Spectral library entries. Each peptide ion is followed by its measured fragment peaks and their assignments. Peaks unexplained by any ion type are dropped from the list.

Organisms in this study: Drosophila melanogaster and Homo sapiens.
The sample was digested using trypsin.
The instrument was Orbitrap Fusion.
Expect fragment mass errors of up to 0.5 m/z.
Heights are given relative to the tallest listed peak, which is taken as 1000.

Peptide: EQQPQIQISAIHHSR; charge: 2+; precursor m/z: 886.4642
[240.0, 238] [b2-H2O]
[262.1, 193] [y2]
[386.1, 208] [b3]
[399.1, 303] [y3]
[536.1, 397] [y4]
[581.3, 298] [y10 2+]
[693.9, 1000] [y12 2+]
[807.3, 450] [y7]
[852.3, 229] [b7]
[920.4, 324] [y8]
[1048.5, 276] [y9]
[1386.5, 196] [y12]
How sure: 99%